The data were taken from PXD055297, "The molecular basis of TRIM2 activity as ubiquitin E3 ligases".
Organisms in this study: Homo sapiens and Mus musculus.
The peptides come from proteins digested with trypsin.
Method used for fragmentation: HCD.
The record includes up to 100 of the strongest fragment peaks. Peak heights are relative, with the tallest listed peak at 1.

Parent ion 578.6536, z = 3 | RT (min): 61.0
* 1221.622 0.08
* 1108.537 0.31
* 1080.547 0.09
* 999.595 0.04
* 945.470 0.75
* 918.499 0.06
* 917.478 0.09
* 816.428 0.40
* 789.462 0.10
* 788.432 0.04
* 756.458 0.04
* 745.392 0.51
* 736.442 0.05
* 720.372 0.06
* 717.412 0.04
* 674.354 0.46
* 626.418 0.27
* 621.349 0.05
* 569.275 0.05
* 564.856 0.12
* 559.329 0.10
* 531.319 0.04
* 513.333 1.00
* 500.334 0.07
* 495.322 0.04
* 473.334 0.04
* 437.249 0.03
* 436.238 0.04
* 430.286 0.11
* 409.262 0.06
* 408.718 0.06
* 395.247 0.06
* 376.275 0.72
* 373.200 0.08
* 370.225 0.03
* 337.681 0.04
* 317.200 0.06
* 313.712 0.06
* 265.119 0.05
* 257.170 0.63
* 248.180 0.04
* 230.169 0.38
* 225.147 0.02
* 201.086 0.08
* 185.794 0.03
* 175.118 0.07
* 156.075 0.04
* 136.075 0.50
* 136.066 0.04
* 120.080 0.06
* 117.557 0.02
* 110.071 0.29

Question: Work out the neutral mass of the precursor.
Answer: 1732.939 Da, which is the difference m/z − 1.00728 multiplied by 3.

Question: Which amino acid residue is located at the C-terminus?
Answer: Lysine, symbol K.

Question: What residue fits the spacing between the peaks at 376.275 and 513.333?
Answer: The gap is 137.058, which matches histidine (H), residue mass 137.059.

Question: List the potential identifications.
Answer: [TMT6plex]-SLEDAAEYIHK[TMT6plex]
Certainty: 99%

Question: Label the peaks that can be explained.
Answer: 513.33 is y2; 945.47 is b7; 376.28 is y1; 257.17 is y2(2+); 745.39 is b5; 136.08 is imm. Y; 674.35 is b4; 816.43 is b6; 230.17 is intact tag; 1108.54 is b8; 110.07 is imm. H; 626.42 is y3; 430.29 is b2; 559.33 is b3; 917.48 is a7; 1221.62 is b9; 201.09 is internal-AE; 313.71 is y3(2+); 317.20 is b1; 395.25 is y4(2+); 495.32 is y2-H2O; 788.43 is a6

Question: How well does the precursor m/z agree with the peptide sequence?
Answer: Computed m/z 578.6540, giving -0.7 ppm error.

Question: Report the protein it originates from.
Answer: Ankycorbin (Rai14, Q9EP71, Mus musculus), residues 667 to 677.

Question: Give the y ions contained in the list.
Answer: y1, y2, y3 and y4.

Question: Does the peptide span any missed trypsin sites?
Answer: No, none.